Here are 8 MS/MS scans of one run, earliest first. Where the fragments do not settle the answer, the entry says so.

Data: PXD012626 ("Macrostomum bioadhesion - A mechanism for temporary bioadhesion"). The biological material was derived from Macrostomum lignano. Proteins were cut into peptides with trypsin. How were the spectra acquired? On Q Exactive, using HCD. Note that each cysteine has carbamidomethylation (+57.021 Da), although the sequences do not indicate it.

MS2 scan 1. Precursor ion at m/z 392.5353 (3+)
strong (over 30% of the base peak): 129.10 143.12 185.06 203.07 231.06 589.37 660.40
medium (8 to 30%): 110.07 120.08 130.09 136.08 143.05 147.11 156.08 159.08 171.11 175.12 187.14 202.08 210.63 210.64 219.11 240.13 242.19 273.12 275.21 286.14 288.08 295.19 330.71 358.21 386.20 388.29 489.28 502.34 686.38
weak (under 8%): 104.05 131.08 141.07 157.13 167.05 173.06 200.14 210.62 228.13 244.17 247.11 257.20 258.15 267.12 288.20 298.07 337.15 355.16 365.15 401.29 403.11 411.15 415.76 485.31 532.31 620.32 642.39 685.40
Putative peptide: DDDGIASNLKK
Probability: 0.99
Other contenders: none in contention
Elemental formula: C48H82N14O20
Monoisotopic mass: 1174.5830 Da
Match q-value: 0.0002
Order not fixed by the main ion series: none
Peak identities:
- y1-H2O, 129.10
- y1-NH3, 130.09
- y1, 147.11
- a2, 203.07
- b2, 231.06
- y2-H2O, 257.20
- internal ASN, 273.12
- y2, 275.21
- internal DGI, 286.14
- internal DDG, 288.08
- y5^2, 295.19
- y6^2, 330.71
- internal IASN, 386.20
- y3, 388.29
- b4, 403.11
- y8^2, 415.76
- y4-NH3, 485.31
- y4, 502.34
- y5, 589.37
- y6-H2O, 642.39
- y6, 660.40

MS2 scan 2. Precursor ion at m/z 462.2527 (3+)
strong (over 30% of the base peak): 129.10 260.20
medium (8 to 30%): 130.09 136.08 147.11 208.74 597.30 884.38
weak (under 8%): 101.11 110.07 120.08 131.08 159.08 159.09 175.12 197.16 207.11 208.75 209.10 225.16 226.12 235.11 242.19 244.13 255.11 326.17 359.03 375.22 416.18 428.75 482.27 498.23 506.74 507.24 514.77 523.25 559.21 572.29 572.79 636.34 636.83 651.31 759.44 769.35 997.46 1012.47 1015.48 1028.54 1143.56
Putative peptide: IKDGDDRPLDLK
Probability: 0.99
Other contenders: none in contention
Elemental formula: C59H101N17O21
Monoisotopic mass: 1383.7358 Da
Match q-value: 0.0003
Order not fixed by the main ion series: G4-D5, D6-L9
Peak identities:
- imm(K), 101.11
- y1-H2O, 129.10
- y1-NH3, 130.09
- y1, 147.11
- b2-NH3, 225.16
- b2, 242.19
- y2, 260.20
- internal PLD, 326.17
- y3, 375.22
- internal KDGD, 416.18
- y7^2, 428.75
- internal DRPL, 482.27
- y9^2, 514.77
- y10^2, 572.29
- y10^2 M+1, 572.79
- y11^2, 636.34
- y9, 1028.54
- y10, 1143.56

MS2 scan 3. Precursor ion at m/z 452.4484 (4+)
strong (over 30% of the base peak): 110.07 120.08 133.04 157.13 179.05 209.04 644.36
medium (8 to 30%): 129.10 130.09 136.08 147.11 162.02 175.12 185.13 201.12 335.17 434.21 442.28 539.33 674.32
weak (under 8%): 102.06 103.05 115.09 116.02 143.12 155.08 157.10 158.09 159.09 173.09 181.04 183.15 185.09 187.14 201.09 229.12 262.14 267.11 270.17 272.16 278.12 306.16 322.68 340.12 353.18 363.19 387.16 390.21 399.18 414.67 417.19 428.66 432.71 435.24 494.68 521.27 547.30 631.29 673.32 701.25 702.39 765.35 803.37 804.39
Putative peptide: FSDHESYHCPIQMR
Probability: 0.90
Other contenders: none in contention
Elemental formula: C77H111N23O24S2
Monoisotopic mass: 1805.7614 Da
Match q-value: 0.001
Order not fixed by the main ion series: F1-H8
Peak identities:
- imm(E), 102.06
- imm(H), 110.07
- imm(F), 120.08
- imm(C(cam)), 133.04
- imm(Y), 136.08
- y1-NH3, 158.09
- y1, 175.12
- y2, 306.16
- y5^2, 322.68
- internal SDH, 340.12
- y3-NH3, 417.19
- y3, 434.21
- y4, 547.30
- y5, 644.36
- y6, 804.39

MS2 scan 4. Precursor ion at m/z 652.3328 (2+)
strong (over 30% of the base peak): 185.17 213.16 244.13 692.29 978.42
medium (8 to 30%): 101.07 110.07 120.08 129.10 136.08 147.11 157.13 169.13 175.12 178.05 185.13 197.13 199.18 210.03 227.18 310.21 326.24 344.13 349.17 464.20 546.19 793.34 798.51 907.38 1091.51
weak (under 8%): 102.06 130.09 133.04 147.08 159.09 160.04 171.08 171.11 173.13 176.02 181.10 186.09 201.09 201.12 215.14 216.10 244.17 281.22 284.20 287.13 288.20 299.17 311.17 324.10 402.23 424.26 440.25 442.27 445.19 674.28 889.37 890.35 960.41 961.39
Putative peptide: VLIANTPMDSDK
Probability: 0.99
Other contenders: none in contention
Elemental formula: C55H94N14O20S
Monoisotopic mass: 1302.6490 Da
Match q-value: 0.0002
Order not fixed by the main ion series: V1-L2, P7-M8, S10-D11
Peak identities:
- y1-H2O, 129.10
- y1-NH3, 130.09
- y1, 147.11
- internal IA-CO, 157.13
- internal IA, 185.13
- a2, 185.17
- internal AN, 186.09
- internal LI-CO, 199.18
- b2, 213.16
- internal NT, 216.10
- internal LI, 227.18
- y2-H2O, 244.13
- internal ANT, 287.13
- internal IAN, 299.17
- b3, 326.24
- internal PMD, 344.13
- y3, 349.17
- y8-H2O^2, 445.19
- y4, 464.20
- internal PMDSD, 546.19
- y6-H2O, 674.28
- y6, 692.29
- y7, 793.34
- y8-H2O, 889.37
- y8-NH3, 890.35
- y8, 907.38
- y9-H2O, 960.41
- y9-NH3, 961.39
- y9, 978.42
- y10, 1091.51

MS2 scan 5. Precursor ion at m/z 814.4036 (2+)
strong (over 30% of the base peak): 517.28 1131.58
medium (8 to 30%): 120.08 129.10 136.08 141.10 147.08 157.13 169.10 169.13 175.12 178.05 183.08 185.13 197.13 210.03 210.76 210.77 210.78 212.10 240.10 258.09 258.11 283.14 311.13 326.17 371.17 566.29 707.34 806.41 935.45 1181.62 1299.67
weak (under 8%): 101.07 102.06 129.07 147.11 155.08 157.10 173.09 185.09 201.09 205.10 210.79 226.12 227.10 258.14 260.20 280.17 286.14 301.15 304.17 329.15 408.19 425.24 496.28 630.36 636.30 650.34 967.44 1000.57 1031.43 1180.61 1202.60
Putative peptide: EAGAPAPVEVAMQTEK
Probability: 0.99
Other contenders: none in contention
Elemental formula: C69H114N18O25S
Monoisotopic mass: 1626.7923 Da
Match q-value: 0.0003
Order not fixed by the main ion series: E1-A2, P7-V8, M12-E15
Peak identities:
- imm(Q), 101.07
- a1, 102.06
- y1-H2O, 129.10
- y1, 147.11
- a2, 173.09
- b2-H2O, 183.08
- b2, 201.09
- internal GAP, 226.12
- b3-H2O, 240.10
- b3, 258.11
- y2-H2O, 258.14
- a4, 301.15
- b4-H2O, 311.13
- internal PVE, 326.17
- b4, 329.15
- b5-H2O, 408.19
- internal PVEV, 425.24
- internal PVEVA, 496.28
- y10^2, 566.29
- y5, 636.30
- y12^2, 650.34
- y6, 707.34
- y7, 806.41
- y8, 935.45
- y10, 1131.58
- y11, 1202.60
- y12, 1299.67

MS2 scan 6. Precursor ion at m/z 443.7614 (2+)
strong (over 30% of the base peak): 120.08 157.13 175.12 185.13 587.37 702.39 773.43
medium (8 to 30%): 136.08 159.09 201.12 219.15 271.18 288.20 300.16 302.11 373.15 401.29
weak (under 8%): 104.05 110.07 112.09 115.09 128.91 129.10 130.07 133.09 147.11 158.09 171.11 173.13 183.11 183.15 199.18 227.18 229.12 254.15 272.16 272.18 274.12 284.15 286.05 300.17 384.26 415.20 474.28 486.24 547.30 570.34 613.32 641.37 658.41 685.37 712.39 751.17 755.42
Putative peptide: IADWLIR
Probability: 0.50
Other contenders: LADWLLR (0.50)
These differ only by I and L, which have the same mass.
Peak identities for the leading candidate:
- imm(R-NH3), 112.09
- a2, 157.13
- y1-NH3, 158.09
- imm(W), 159.09
- y1, 175.12
- b2, 185.13
- internal LI-CO, 199.18
- internal LI, 227.18
- y2-NH3, 271.18
- a3, 272.16
- internal WL-CO, 272.18
- internal DW-CO, 274.12
- y2, 288.20
- b3, 300.16
- internal WL, 300.17
- internal DW, 302.11
- internal ADW, 373.15
- y3-NH3, 384.26
- y3, 401.29
- internal DWL, 415.20
- b4, 486.24
- y4-NH3, 570.34
- y4, 587.37
- y5-NH3, 685.37
- y5, 702.39
- y6-H2O, 755.42
- y6, 773.43

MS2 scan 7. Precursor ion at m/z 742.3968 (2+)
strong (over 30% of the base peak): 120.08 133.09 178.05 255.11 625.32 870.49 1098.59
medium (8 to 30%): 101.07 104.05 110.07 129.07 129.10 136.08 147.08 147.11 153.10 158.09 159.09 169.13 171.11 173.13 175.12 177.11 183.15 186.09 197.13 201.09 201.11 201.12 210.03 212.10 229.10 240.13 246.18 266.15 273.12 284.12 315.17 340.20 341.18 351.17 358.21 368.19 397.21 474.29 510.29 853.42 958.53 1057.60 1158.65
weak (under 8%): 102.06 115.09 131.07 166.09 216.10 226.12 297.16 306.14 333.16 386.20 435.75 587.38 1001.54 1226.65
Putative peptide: GSIGAPMPGEILDVK
Probability: 0.99
Other contenders: none in contention
Elemental formula: C65H110N16O21S
Monoisotopic mass: 1482.7752 Da
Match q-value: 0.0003
Order not fixed by the main ion series: G1-I3, P8-E10, L12-D13
Peak identities:
- imm(E), 102.06
- imm(M), 104.05
- y1-H2O, 129.10
- y1, 147.11
- internal GAP, 226.12
- b3-H2O, 240.13
- y2, 246.18
- internal PGE, 284.12
- b4-H2O, 297.16
- b4, 315.17
- a5, 358.21
- b5-H2O, 368.19
- b5, 386.20
- internal PGEI, 397.21
- y8^2, 435.75
- y4, 474.29
- internal PGEIL, 510.29
- y5, 587.38
- internal PGEILD, 625.32
- y8, 870.49
- y9, 1001.54
- y10, 1098.59
- y12, 1226.65

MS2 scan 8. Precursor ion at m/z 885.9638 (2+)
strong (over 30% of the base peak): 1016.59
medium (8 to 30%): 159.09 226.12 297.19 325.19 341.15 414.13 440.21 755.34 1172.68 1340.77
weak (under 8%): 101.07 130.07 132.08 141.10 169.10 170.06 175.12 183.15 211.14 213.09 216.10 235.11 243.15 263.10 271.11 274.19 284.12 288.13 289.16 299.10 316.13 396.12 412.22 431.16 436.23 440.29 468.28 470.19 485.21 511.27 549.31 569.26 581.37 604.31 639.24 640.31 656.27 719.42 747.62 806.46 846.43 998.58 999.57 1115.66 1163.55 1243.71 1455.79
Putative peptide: WEDPAGVPISGIIFGGR
Probability: 0.99
Other contenders: none in contention
Elemental formula: C82H123N21O23
Monoisotopic mass: 1769.9101 Da
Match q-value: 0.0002
Order not fixed by the main ion series: W1-E2, P8-I9, G11-I12
Peak identities:
- internal PA-CO, 141.10
- imm(W), 159.09
- internal PA, 169.10
- y1, 175.12
- internal PI-CO, 183.15
- internal PI, 211.14
- internal DP, 213.09
- internal PAG, 226.12
- internal DPA, 284.12
- a2, 288.13
- y3, 289.16
- b2, 316.13
- internal PAGV, 325.19
- internal DPAG, 341.15
- b3, 431.16
- y4, 436.23
- internal PISGI, 468.28
- y5, 549.31
- internal PISGII, 581.37
- b6, 656.27
- y7, 719.42
- b7, 755.34
- y8, 806.46
- y10-H2O, 998.58
- y10-NH3, 999.57
- y10, 1016.59
- y11, 1115.66
- y12, 1172.68
- y13, 1243.71
- y14, 1340.77
- y15, 1455.79